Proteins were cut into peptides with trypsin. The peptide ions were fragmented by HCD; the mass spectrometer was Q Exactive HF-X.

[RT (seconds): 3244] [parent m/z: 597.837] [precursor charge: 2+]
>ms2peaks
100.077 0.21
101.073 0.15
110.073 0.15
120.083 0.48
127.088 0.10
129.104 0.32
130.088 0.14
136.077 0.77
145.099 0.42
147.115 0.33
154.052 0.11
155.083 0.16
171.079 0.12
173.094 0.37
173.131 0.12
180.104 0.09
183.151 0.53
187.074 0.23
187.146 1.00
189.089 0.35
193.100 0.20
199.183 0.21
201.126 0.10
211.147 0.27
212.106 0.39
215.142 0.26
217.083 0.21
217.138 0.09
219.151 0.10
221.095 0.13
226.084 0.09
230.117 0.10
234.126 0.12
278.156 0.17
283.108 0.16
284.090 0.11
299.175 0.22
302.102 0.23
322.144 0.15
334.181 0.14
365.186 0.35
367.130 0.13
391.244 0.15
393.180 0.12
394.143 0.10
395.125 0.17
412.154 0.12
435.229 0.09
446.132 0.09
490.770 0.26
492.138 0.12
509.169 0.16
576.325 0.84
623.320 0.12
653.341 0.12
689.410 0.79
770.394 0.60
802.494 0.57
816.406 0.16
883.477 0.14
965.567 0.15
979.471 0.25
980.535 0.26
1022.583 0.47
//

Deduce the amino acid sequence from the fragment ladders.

The uncharged mass of the precursor at m/z 597.837 (2+) is 1193.659 Da.

y ladder as read from the C-terminus, with water plus a proton (19.018) as the base:
y1 147.115: +128.097 = K
y2 278.156: +131.041 = M
y3 391.244: +113.088 = L/I
y5 576.325: +185.081 = possibly A + N, or G + Q
y6 689.410: +113.085 = L/I
y7 802.494: +113.084 = L/I
y8 965.567: +163.073 = Y
y9 1022.583: +57.016 = G
How far from the last y ion to MH+? 172.08 = possibly A + T

b ladder (N-terminus first), start = proton (1.007):
b2 173.094: +172.087 = possibly A + T
b3 230.117: +57.023 = G
b4 393.180: +163.063 = Y

Result: {172.087}GYLL{185.081}LMK, incomplete where a mass is shown. Leu and Ile weigh the same, so both are written L.

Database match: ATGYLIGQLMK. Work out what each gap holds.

AT weighs 172.085, for the gap of 172.087.
GQ weighs 185.080, for the gap of 185.081.
Calculated mass 1193.648 Da; observed 1193.659 Da.

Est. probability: 99%
Explained peaks:
m/z 101.073: imm Q
m/z 129.104: y1-H2O
m/z 130.088: y1-NH3
m/z 136.077: imm Y
m/z 145.099: a2
m/z 147.115: y1
m/z 155.083: b2-H2O
m/z 173.094: b2
m/z 212.106: b3-H2O
m/z 230.117: b3
m/z 278.156: y2
m/z 299.175: internal-IGQ
m/z 322.144: internal-TGY
m/z 334.181: internal-GYL
m/z 365.186: a4
m/z 391.244: y3
m/z 393.180: b4
m/z 435.229: internal-TGYL
m/z 576.325: y5
m/z 689.410: y6
m/z 802.494: y7
m/z 965.567: y8
m/z 1022.583: y9